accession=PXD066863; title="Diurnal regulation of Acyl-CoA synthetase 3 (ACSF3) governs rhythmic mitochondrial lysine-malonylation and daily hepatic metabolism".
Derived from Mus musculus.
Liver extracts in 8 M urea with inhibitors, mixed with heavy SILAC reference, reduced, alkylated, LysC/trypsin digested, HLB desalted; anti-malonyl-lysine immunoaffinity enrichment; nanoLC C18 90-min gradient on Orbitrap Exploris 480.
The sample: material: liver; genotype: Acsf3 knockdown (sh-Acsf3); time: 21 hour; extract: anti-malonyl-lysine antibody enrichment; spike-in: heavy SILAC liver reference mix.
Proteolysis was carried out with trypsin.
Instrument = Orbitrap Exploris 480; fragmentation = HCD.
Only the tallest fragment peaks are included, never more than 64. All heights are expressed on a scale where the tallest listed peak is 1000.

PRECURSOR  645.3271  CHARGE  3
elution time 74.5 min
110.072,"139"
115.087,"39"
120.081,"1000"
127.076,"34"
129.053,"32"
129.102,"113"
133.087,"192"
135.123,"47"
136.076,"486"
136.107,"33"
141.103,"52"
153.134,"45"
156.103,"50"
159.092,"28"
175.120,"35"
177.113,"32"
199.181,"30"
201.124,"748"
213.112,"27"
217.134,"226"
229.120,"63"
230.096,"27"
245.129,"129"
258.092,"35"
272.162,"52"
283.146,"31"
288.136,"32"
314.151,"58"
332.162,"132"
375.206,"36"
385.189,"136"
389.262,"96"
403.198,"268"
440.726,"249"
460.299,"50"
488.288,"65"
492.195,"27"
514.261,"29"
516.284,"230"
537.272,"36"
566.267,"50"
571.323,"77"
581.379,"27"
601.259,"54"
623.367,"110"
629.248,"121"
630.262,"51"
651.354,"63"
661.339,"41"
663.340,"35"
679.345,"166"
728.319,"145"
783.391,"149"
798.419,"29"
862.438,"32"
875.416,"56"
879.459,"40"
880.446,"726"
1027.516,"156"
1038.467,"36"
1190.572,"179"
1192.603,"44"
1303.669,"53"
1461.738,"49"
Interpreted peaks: y1 = 153.134 | y3 = 389.262 | y4 = 460.299 | y5 = 623.367 | y6 = 783.391 | y7 = 880.446 | y7++ = 440.726 | y8 = 1027.516 | y8++ = 514.261 | y9 = 1190.572 | y10 = 1303.669 | y12 = 1461.738 | b2 = 229.120 | y1-H2O = 135.123 | y1-NH3 = 136.107 | y11-NH3++ = 679.345 | a2 = 201.124 | int(PF-CO) = 217.134 | int(PC[Carbamidomethyl]-CO) = 230.096 | int(PF) = 245.129 | int(PC[Carbamidomethyl]) = 258.092 | int(SAI) = 272.162 | int(PFS-H2O) = 314.151 | int(PFS) = 332.162 | int(PFSA) = 403.198 | int(PC[Carbamidomethyl]YA) = 492.195 | int(PFSAI) = 516.284 | int(PC[Carbamidomethyl]YAH) = 629.248 | int(PC[Carbamidomethyl]YAHV) = 728.319 | imm(H) = 110.072 | imm(F) = 120.081 | imm(Y) = 136.076
Peptide matches: {"DIPFSAIYFPC[Carbamidomethyl]YAHVK[Label:13C(6)]": "99%"}
Monoisotopic mass: 1932.9540 Da; Precursor mass error: +2.8 ppm; Intensity explained: 79%; Species: Mus musculus; Order not fixed by the main ion series: D1-I2, P3-F4, S5-A6, H14-V15